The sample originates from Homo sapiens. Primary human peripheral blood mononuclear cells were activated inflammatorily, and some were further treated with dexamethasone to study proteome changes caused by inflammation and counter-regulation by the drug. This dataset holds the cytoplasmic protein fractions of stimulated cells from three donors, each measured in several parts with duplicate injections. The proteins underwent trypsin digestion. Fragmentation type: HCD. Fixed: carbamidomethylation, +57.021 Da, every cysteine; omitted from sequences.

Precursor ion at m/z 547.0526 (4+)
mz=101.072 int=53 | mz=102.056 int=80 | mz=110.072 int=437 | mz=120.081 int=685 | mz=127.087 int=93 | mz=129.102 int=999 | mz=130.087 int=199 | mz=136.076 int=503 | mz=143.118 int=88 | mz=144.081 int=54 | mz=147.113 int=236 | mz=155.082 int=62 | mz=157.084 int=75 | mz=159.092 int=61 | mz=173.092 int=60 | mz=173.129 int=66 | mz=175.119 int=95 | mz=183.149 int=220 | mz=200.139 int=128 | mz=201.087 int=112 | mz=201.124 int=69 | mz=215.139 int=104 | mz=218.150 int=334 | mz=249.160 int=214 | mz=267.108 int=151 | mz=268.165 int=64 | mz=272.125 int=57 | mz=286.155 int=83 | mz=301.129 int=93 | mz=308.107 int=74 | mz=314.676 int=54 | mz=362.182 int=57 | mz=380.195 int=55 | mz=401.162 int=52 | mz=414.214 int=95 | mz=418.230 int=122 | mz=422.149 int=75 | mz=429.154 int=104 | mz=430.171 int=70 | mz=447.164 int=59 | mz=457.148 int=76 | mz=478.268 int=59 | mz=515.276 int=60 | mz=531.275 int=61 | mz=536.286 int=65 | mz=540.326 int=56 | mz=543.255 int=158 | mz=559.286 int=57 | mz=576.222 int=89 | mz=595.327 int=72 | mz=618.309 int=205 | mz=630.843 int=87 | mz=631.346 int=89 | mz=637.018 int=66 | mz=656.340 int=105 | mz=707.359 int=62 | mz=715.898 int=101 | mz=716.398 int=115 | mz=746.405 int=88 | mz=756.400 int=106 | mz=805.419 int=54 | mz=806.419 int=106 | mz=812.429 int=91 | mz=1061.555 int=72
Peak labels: 147.11 y1, 218.15 y2, 418.23 y4, 618.31 y6, 746.41 y7, 1061.56 y10, 531.28 y10^2, 595.33 y11^2, 630.84 y12^2, 715.90 y14^2, 637.02 y18^3, 414.21 b3, 543.26 b4, 656.34 b5, 812.43 b7, 129.10 y1-18, 130.09 y1-17, 200.14 y2-18, 201.12 y2-17, 249.16 a2, 272.13 int. AEA, 362.18 int. HEL-18, 380.20 int. HEL, 430.17 int. YHE, 102.06 imm(E), 110.07 imm(H), 136.08 imm(Y), 631.35 y12^2+i, 716.40 y14^2+i
Match: LYHELVGLAKDSLKAEAEAK
Confidence: 99%
Modified residues: none
Chemical formula: C98H161N25O31
Intensity explained: 59%
Bonds covered: 14 of 19
Protein match: Rho GTPase-activating protein 45 (ARHGAP45, Q92619)
Residues: 849-868
Protein's organism: Homo sapiens
Order not fixed by the main ion series: L1-Y2, D11-L13, A15-E16, A17-E18
Apparently also in the isolation window: FCNPGFPIGCYITDKGHAK [z=4] - 308.11 b2, 422.15 b3, 540.33 y5, 576.22 b5, 756.40 y7